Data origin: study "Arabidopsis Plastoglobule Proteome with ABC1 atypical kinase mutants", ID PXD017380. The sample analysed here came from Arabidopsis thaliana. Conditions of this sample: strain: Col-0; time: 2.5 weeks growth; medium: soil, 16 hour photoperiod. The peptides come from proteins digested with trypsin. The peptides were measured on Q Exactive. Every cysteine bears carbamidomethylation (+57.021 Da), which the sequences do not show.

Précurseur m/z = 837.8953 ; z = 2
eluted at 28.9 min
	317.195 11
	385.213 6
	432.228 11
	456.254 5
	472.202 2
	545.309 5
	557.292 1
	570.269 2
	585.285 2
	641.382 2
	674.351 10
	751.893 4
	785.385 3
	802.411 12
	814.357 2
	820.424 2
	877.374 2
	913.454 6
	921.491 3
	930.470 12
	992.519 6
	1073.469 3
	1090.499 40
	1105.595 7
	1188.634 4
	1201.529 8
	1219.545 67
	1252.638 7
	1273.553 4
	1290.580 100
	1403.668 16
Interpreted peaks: y3 (317.195), b4 (385.213), y4 (432.228), b5 (456.254), y5 (545.309), b6 (585.285), y6 (674.351), y7-NH3 (785.385), y7 (802.411), y8-NH3 (913.454), y8 (930.470), y9-NH3 (1073.469), y9 (1090.499), y10-H2O (1201.529), y10 (1219.545), y11-NH3 (1273.553), y11 (1290.580), y12 (1403.668)
Possible identities:
1) AAEIAECQQEIDAAR (confident, 99%)
Elemental formula: C67H111N21O27S; Error: +4.9 ppm; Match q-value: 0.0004; Precursor neutral mass: 1673.776 Da